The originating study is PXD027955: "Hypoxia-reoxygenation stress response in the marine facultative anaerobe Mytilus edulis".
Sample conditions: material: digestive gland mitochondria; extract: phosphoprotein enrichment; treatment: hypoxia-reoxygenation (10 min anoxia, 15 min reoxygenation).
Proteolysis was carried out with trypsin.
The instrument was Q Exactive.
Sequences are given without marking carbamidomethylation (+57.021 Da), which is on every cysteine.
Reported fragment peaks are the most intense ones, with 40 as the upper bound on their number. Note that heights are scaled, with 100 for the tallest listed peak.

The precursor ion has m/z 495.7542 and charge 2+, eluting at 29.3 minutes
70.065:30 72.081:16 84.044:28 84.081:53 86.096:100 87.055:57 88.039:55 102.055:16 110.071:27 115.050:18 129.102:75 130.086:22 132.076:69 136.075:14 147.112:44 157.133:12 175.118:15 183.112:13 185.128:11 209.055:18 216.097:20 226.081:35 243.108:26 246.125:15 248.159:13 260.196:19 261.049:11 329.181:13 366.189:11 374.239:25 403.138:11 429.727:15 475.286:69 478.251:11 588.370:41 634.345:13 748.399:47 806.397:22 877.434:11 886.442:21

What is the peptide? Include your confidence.
NQCITNLK
Certainty: high, 99%

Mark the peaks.
  147.112 y1
  260.196 y2
  374.239 y3
  475.286 y4
  588.370 y5
  748.399 y6
  243.108 b2
  403.138 b3
  129.102 y1-H2O
  130.086 y1-NH3
  366.189 y6-NH3^2
  429.727 y7-H2O^2
  226.081 b2-NH3
  87.055 a1
  216.097 internal TN
  329.181 internal ITN
  84.044 imm Q-NH3
  84.081 imm K-NH3
  86.096 imm L/I